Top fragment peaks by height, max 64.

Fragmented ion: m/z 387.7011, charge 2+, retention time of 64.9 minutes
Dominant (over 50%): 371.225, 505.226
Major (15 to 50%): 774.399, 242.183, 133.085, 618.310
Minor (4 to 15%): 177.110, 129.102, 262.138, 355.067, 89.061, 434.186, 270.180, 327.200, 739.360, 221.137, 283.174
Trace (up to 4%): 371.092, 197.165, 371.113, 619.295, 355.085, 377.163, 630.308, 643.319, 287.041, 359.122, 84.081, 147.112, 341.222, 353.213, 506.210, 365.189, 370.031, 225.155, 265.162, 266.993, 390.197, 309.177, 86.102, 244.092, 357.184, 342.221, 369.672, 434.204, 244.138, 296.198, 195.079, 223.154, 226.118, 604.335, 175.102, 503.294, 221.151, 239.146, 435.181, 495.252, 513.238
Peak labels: immonium K-NH3 (84.081), a1+ (129.102), y1+ (147.112), a2+ (242.183), internal-AGD (244.092), y2+ (262.138), b2+ (270.180), b3+ (341.222), y3+ (377.163), y4+ (434.186), b5-H2O+ (495.252), y5+ (505.226), y6+ (618.310), parent+ (774.399)
ID: [Carbamidomethyl]-VIAGDDK (strong)
PTMs: carbamidomethylation on the N-terminus
Molecular formula: C32H55N9O13
Calculated monoisotopic mass: 773.3919 Da
Precursor error: -5.5 ppm
Bonds covered: 6 of 6
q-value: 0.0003
From protein: Large ribosomal subunit protein uL24 (rplX, P56049)
Location: 13-19
Organism: Helicobacter pylori
Measured neutral mass: 773.388 Da

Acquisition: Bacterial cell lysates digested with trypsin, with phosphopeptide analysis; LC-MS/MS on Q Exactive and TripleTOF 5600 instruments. Conditions of this sample: organism: Helicobacter pylori. The sample was digested using trypsin.